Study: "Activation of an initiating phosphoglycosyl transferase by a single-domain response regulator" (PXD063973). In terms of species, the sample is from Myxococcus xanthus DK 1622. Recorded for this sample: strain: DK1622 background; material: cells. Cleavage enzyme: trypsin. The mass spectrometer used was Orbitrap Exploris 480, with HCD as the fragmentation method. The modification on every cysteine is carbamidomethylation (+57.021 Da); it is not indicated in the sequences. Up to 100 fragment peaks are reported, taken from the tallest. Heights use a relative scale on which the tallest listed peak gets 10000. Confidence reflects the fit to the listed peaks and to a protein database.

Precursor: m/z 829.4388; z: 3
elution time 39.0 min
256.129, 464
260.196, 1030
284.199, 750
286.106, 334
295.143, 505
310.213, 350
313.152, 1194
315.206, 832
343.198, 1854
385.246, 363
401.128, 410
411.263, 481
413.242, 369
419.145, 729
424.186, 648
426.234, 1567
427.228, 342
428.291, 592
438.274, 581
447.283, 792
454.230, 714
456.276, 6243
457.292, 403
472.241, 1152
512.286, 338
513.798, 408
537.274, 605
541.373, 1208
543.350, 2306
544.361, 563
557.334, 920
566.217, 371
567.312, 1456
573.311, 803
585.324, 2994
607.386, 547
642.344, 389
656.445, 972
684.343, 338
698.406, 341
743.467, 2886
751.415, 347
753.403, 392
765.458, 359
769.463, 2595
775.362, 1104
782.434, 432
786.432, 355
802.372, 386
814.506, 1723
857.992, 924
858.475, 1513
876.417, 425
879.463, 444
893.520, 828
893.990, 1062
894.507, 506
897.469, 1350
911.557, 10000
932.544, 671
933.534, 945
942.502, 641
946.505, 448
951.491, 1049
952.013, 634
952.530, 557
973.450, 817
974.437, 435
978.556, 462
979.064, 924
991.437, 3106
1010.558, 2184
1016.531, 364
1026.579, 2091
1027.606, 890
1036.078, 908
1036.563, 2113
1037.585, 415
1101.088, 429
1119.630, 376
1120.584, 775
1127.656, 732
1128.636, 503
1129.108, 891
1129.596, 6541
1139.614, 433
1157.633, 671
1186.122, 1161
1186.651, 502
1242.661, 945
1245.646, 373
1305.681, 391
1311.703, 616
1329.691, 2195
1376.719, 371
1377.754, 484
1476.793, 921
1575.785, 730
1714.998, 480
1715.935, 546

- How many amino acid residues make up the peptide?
  24 residues.

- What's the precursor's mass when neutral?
  2485.295 Da, calculated as (m/z − 1.00728) × 3.

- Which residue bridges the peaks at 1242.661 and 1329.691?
  They sit 87.030 apart, and that matches serine (S) (residue mass 87.032).

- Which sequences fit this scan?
  TGALLEPSQLFSDTDPASLSPVLK (secure, 99%)

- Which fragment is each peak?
  internal-PAS at 256.129, y2 at 260.196, internal-PSQ-H2O at 295.143, internal-PVL at 310.213, internal-PSQ at 313.152, a4 at 315.206, b4 at 343.198, internal-SDTD at 419.145, internal-PSQL at 426.234, b5-H2O at 438.274, y9-H2O++ at 447.283, b5 at 456.276, y10++ at 513.798, y5 at 543.350, a6 at 557.334, b6-H2O at 567.312, b6 at 585.324, y6 at 656.445, y7 at 743.467, y15-H2O++ at 786.432, y8 at 814.506, b9-H2O at 879.463, b9 at 897.469, y9 at 911.557, y18-H2O++ at 942.502, y18++ at 951.491, b10 at 1010.558, y10 at 1026.579, y21-NH3++ at 1120.584, y21++ at 1129.108, b11-H2O at 1139.614, b11 at 1157.633, y12 at 1242.661, y13-H2O at 1311.703, y13 at 1329.691